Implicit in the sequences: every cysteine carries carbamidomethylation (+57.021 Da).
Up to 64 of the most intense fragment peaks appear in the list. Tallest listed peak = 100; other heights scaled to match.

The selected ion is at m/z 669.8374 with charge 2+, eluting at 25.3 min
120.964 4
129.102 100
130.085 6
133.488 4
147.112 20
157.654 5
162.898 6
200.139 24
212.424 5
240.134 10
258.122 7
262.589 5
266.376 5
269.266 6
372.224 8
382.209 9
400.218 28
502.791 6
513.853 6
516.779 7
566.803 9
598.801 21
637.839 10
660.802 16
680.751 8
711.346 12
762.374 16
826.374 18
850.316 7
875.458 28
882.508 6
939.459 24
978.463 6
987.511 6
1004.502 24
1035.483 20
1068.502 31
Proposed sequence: AAKELDFM(ox)QAAK - 99%
PTMs: oxidation on M8
Elemental formula: C58H95N15O19S
Calculated mass: 1337.6649 Da
Error: -3.5 ppm
Bond coverage: 6 of 11
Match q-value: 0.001
Precursor neutral mass: 1337.660 Da
Fragment ions: y1-H2O (129.102); y1-NH3 (130.085); y1 (147.112); y2-H2O (200.139); a4 (372.224); b4-H2O (382.209); b4 (400.218); y10-CH4SO^2 (566.803); y10^2 (598.801); prec-CH4SO^2 (637.839); y6 (711.346); y7-CH4SO (762.374); y7 (826.374); y8-CH4SO (875.458); y8 (939.459); y9-CH4SO (1004.502); y9 (1068.502)

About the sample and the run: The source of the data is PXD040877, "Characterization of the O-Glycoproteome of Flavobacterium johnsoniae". The sample under study is from Flavobacterium johnsoniae UW101. Conditions of this sample: strain: UW101; extract: SDS-PAGE gel bands, trypsin digest. The protease here was trypsin. The experiment used Orbitrap Fusion Lumos as its mass spectrometer.